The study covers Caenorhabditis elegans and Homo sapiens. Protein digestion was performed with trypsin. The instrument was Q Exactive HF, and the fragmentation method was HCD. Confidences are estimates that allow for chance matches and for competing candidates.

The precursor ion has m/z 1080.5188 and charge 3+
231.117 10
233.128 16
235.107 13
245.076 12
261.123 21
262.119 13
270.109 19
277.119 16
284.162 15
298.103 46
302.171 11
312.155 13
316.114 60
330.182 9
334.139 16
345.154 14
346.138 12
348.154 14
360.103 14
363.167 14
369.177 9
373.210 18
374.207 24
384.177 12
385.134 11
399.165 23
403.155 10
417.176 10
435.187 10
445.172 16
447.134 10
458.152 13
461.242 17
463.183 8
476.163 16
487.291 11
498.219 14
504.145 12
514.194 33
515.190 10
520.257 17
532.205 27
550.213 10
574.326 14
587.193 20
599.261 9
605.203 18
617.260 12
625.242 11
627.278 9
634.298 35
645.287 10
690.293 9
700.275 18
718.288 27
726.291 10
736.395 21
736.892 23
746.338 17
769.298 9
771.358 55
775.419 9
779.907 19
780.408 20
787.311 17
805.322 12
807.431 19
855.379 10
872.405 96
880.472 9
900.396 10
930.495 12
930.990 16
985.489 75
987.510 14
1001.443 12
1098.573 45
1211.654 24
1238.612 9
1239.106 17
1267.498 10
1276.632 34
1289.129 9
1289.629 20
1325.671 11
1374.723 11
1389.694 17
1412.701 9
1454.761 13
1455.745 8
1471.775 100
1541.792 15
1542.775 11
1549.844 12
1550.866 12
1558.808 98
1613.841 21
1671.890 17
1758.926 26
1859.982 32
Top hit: EGEFSLTGSDDEITSISPYLIITHNC(cam)NVK [99%]
Molecular formula: C140H219N35O51S | Mass error: +0.2 ppm | Intensity explained: 64% | Cleavages seen: 19 of 28 | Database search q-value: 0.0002 | Source protein: Transthyretin-like protein 15 (ttr-15, Q22288) | Position in protein: 63-91 | Neutral mass: 3238.535 Da | Residues whose order the peaks leave open: E1-E3, G8-E12, C26-K29
Peaks accounted for: int. PY-CO = 233.128; int. FS = 235.107; int. DE = 245.076; int. PY = 261.123; int. EF = 277.119; int. SLT-H2O = 284.162; b3-H2O+ = 298.103; int. SLT = 302.171; b3+ = 316.114; int. GEF = 334.139; int. SPY = 348.154; int. DDE = 360.103; int. PYL = 374.207; a4+ = 435.187; b4-H2O+ = 445.172; int. SDDE = 447.134; int. ISPY = 461.242; b4+ = 463.183; int. PYLI = 487.291; y4+ = 520.257; b5-H2O+ = 532.205; b5+ = 550.213; y5+ = 634.298; b6-H2O+ = 645.287; y12++ = 736.395; y12++ iso1 = 736.892; b7-H2O+ = 746.338; y6+ = 771.358; y13++ = 779.907; y13++ iso1 = 780.408; y7-NH3+ = 855.379; y7+ = 872.405; y16++ = 930.495; y16++ iso1 = 930.990; y8+ = 985.489; y9+ = 1098.573; y10+ = 1211.654; y22++ = 1238.612; y22++ iso1 = 1239.106; b12+ = 1267.498; y23++ = 1289.129; y23++ iso1 = 1289.629; y11+ = 1374.723; y12-NH3+ = 1454.761; y12+ = 1471.775; y13-NH3+ = 1541.792; y13+ = 1558.808; y14+ = 1671.890; y15+ = 1758.926; y16+ = 1859.982